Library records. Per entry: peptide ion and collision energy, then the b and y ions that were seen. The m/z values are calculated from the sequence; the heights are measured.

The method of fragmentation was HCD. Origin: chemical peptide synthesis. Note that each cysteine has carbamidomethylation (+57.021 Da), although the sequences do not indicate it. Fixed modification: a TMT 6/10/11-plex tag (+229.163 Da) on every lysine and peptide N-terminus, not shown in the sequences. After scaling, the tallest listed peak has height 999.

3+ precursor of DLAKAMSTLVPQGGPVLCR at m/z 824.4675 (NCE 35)
[175.119, 120] [y1]
[335.150, 40] [y2]
[345.197, 160] [b1]
[443.792, 110] [b4++]
[448.234, 40] [y3]
[458.281, 60] [b2]
[479.310, 160] [b5++]
[492.258, 220] [y9++]
[529.318, 60] [b3]
[541.792, 20] [y10++]
[544.831, 240] [b6++]
[588.347, 280] [b7++]
[638.870, 899] [b8++]
[644.355, 50] [y5]
[695.412, 859] [b9++]
[701.376, 60] [y6]
[744.947, 739] [b10++]
[758.398, 210] [y7]
[857.502, 10] [b12++]
[886.456, 80] [y8]
[914.524, 30] [b14++]
[957.613, 10] [b5]
[972.042, 20] [y16++]
[983.509, 999] [y9]
[1007.561, 20] [y17++]
[1064.103, 30] [y18++]
[1082.578, 110] [y10]
[1088.654, 20] [b6]
[1175.686, 10] [b7]
[1195.662, 40] [y11]
[1276.734, 30] [b8]
[1296.709, 30] [y12]
[1383.741, 40] [y13]
[1389.818, 40] [b9]
[1488.886, 50] [b10]
[1514.782, 10] [y14]
[1585.819, 20] [y15]

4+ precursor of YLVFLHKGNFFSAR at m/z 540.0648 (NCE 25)
[431.574, 500] [y9+++]
[453.957, 500] [b7+++]
[578.327, 999] [y8++]
[605.386, 500] [b3]
[646.857, 999] [y9++]
[752.454, 500] [b4]
[798.389, 500] [y7]

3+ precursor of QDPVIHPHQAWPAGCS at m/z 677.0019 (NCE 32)
[106.050, 10] [y1]
[266.081, 190] [y2]
[323.102, 50] [y3]
[358.229, 20] [b1]
[394.139, 10] [y4]
[460.264, 30] [b6++]
[473.256, 250] [b2]
[491.192, 340] [y5]
[570.308, 10] [b3]
[577.319, 110] [b8++]
[641.349, 260] [b9++]
[669.377, 50] [b4]
[676.867, 999] [b10++]
[769.907, 789] [b11++]
[782.461, 120] [b5]
[818.433, 60] [b12++]
[853.952, 180] [b13++]
[882.463, 200] [b14++]
[919.520, 220] [b6]
[962.478, 10] [b15++]

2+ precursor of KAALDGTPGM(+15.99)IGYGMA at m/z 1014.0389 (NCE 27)
[221.095, 50] [y2]
[278.117, 80] [y3]
[441.180, 30] [y4]
[498.202, 50] [y5]
[587.428, 110] [b1]
[611.286, 140] [y6]
[635.382, 130] [b9++]
[658.465, 50] [b2]
[708.900, 649] [b10++]
[729.502, 70] [b3]
[758.321, 20] [y7]
[765.442, 679] [b11++]
[793.952, 619] [b12++]
[842.586, 140] [b4]
[875.484, 619] [b13++]
[903.995, 679] [b14++]
[912.395, 649] [y9]
[957.613, 669] [b5]
[969.515, 460] [b15++]
[1070.464, 130] [y11]
[1115.682, 999] [b7]
[1269.757, 50] [b9]
[1416.792, 80] [b10]
[1529.876, 60] [b11]
[1586.898, 20] [b12]

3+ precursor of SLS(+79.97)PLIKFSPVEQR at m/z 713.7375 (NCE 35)
[175.119, 200] [y1]
[303.178, 450] [y2]
[317.202, 130] [b1]
[430.286, 100] [b2]
[432.220, 30] [y3]
[597.285, 20] [b3]
[610.353, 190] [y8++]
[628.341, 110] [y5]
[639.385, 50] [b7++]
[666.896, 210] [y9++]
[715.373, 90] [y6]
[723.438, 50] [y10++]
[756.436, 20] [b9++]
[771.964, 999] [y11++]
[807.422, 50] [b5]
[854.496, 40] [b11++]
[862.442, 120] [y7]
[919.017, 40] [b12++]
[983.047, 30] [b13++]
[1219.700, 40] [y8]

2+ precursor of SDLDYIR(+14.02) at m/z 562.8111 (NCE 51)
[189.135, 999] [y1]
[302.219, 50] [y2]
[317.202, 110] [b1]
[432.229, 559] [b2]
[465.282, 160] [y3]
[545.313, 100] [b3]
[580.309, 10] [y4]
[660.340, 509] [b4]
[693.393, 30] [y5]